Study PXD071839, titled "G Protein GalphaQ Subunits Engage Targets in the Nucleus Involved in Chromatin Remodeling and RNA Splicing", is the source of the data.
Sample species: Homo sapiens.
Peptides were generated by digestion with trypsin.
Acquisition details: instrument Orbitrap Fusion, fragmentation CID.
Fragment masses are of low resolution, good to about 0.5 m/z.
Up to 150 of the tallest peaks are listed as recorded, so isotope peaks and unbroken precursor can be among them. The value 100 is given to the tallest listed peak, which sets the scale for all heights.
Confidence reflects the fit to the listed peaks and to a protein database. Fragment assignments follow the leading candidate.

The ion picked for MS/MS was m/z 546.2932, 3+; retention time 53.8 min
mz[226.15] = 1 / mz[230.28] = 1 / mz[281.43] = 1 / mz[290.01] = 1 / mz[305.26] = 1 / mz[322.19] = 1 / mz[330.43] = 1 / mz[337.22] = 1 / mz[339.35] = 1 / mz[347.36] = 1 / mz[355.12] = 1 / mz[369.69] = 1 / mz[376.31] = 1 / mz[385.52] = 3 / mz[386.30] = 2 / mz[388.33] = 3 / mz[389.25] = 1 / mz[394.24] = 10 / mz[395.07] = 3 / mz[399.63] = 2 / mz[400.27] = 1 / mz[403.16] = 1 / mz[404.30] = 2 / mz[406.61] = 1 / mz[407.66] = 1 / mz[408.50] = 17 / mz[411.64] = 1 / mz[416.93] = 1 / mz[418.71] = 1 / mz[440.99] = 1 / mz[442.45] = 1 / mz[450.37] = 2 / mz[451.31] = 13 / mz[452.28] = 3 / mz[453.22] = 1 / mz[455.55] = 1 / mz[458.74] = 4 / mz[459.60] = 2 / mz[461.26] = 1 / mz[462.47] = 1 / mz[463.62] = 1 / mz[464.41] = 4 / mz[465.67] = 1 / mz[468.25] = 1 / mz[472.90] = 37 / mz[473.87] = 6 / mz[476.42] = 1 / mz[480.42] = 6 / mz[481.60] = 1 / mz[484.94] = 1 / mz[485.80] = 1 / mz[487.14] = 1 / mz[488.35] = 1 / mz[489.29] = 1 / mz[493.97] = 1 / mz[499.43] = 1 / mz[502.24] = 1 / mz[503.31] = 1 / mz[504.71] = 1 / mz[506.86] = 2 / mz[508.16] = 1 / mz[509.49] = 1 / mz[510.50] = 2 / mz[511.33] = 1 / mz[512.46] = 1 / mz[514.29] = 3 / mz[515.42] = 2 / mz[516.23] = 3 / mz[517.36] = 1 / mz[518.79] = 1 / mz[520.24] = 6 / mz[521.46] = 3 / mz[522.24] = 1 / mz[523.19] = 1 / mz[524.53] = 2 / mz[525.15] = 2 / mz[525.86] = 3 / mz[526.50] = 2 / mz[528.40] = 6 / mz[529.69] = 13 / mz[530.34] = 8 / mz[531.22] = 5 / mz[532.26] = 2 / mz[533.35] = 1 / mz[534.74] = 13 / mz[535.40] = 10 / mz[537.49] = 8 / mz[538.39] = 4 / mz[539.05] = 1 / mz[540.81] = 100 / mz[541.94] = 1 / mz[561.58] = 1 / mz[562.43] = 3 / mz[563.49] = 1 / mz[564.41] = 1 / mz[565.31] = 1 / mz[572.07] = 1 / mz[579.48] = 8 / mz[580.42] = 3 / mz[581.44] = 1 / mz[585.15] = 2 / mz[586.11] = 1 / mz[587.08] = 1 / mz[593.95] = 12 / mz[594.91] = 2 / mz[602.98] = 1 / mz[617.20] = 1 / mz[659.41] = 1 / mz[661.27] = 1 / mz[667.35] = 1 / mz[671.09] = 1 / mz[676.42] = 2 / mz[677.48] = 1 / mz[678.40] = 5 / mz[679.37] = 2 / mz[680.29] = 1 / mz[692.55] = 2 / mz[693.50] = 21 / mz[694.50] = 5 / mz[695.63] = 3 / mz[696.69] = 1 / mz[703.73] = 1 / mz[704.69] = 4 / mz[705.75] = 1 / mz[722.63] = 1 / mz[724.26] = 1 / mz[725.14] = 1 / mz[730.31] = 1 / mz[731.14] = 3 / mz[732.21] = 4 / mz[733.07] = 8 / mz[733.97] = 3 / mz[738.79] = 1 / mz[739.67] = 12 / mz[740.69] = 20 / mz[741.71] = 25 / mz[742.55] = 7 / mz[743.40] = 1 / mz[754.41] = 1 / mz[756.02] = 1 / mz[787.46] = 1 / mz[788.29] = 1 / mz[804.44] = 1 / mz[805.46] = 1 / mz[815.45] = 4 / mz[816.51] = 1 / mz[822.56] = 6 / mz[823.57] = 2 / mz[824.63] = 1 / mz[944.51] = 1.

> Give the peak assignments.
451.31 -> y1; 579.48 -> y2; 693.50 -> y3; 822.56 -> y4; 480.42 -> y5 2+; 537.49 -> y6 2+; 404.30 -> b1; 678.40 -> b3; 815.45 -> b4; 408.50 -> b4 2+; 472.90 -> b5 2+; 529.69 -> b6 2+; 593.95 -> b7 2+; 562.43 -> y2-NH3; 452.28 -> y1 iso1; 563.49 -> y2-NH3 iso1; 580.42 -> y2 iso1; 679.37 -> b3 iso1; 694.50 -> y3 iso1; 816.51 -> b4 iso1; 823.57 -> y4 iso1

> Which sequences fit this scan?
[TMTpro]-VC[Carbamidomethyl]NHENQK[TMTpro] [99%]

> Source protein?
Protein diaphanous homolog 3 (DIAPH3, Q9NSV4), residues 1103 to 1110.

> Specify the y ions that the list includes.
y1, y2, y3, y4, y5 and y6.